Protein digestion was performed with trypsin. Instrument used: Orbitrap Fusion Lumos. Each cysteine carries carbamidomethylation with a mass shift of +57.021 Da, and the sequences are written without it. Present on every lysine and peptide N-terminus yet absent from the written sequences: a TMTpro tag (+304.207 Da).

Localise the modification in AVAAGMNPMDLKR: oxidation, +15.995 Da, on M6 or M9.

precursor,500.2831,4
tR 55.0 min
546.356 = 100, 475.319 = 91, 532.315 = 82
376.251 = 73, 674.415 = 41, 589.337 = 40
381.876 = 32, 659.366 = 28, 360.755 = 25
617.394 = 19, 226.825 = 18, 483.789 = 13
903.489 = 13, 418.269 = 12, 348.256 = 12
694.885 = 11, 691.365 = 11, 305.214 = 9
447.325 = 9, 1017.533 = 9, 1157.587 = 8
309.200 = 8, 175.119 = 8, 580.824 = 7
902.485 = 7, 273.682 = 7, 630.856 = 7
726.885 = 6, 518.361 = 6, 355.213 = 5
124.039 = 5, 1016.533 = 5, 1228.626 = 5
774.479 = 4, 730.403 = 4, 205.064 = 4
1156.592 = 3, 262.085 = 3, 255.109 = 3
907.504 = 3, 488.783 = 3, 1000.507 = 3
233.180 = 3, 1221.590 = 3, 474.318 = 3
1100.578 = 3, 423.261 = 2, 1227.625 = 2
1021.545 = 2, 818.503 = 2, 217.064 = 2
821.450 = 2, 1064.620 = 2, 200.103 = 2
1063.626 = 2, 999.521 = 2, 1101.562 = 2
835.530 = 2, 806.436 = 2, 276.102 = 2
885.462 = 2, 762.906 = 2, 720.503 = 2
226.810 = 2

y5^2 at 483.789, y6^2 at 532.315 and y7^2 at 589.337 can be matched with the modification on M6, but not with it on M9. Result: site M6, AVAAGM(ox)NPMDLKR.

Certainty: 99%
Peak annotations:
  546.356 b3
  475.319 b2
  532.315 y6^2
  376.251 b1
  674.415 b5
  589.337 y7^2
  659.366 y9-CH4SO^2
  360.755 y3^2
  617.394 b4
  483.789 y5^2
  903.489 b12-H2O^2
  418.269 y4^2
  348.256 a1
  694.885 y10-CH4SO^2
  691.365 y9^2
  305.214 cleaved tag
  447.325 a2
  175.119 y1
  580.824 y7-NH3^2
  726.885 y10^2
  518.361 a3
  355.213 y6^3
  205.064 internal GM(ox)
  262.085 internal M(ox)N
  818.503 y4-NH3
  821.450 b6
  1064.620 y6 isotope
  200.103 internal AAG
  1063.626 y6
  835.530 y4
  276.102 internal AGM(ox)
  720.503 y3